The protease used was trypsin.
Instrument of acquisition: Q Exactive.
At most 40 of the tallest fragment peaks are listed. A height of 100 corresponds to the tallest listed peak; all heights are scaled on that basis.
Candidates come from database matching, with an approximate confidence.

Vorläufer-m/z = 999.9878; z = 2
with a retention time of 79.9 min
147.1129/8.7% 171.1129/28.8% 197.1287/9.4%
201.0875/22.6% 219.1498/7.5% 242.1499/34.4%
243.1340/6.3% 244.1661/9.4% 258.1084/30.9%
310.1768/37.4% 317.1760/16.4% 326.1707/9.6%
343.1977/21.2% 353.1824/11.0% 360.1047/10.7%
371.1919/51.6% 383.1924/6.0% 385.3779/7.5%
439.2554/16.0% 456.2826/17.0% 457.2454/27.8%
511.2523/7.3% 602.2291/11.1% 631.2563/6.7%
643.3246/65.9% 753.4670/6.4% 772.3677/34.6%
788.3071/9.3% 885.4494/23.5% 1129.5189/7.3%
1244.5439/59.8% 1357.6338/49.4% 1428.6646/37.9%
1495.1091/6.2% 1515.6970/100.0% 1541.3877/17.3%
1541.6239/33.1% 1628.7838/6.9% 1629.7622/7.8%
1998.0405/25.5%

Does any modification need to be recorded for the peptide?
No, there is none to report.

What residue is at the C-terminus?
Lysine (K)

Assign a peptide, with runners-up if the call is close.
  LGAEISAIDEDIEWFYK 99%

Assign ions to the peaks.
147.1129 = y1, 171.1129 = b2, 201.0875 = internal-AE, 242.1499 = b3, 243.1340 = internal-EI, 258.1084 = internal-GAE, 310.1768 = y2, 343.1977 = a4, 353.1824 = b4-18, 360.1047 = internal-DED, 371.1919 = b4, 457.2454 = y3, 643.3246 = y4, 772.3677 = y5, 885.4494 = y6, 1129.5189 = y8, 1244.5439 = y9, 1357.6338 = y10, 1428.6646 = y11, 1515.6970 = y12, 1628.7838 = y13

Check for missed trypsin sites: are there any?
Zero.